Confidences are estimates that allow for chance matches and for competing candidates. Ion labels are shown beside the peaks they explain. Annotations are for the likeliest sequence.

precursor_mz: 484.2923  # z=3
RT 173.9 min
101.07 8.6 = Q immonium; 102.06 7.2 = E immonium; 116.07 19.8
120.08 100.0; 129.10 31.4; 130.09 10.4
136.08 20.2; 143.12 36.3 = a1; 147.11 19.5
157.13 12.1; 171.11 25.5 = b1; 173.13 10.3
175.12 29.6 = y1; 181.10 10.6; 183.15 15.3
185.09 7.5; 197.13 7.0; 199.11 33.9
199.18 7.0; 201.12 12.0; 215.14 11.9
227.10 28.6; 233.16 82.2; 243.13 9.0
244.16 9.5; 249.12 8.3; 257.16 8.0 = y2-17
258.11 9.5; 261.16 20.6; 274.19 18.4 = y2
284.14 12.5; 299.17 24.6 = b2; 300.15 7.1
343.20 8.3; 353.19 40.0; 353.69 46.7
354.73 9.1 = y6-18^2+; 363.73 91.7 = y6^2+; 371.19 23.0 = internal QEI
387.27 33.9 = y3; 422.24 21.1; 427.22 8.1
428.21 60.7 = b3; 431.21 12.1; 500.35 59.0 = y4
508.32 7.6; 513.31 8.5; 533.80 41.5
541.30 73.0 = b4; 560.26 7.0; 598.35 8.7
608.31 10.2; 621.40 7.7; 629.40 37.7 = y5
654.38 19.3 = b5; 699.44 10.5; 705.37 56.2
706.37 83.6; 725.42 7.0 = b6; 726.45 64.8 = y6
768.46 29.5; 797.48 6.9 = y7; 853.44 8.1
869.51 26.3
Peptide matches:
1. [Carbamidomethyl]-LQEILAPEIIVR (confidence 90%)
Mods: carbamidomethylation on the N-terminus
Elemental formula: C66H115N17O19
Theoretical neutral mass: 1449.8555 Da
Precursor mass error: -0.3 ppm
Bonds covered: 11 of 11
Neutral mass: 1449.855 Da
Order taken from the database: none

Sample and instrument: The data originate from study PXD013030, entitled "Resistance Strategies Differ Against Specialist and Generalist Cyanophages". Experimental condition: organism: Synechococcus; treatment: cyanophage infection. Proteolysis: trypsin. Instrument = Q Exactive; fragmentation = HCD.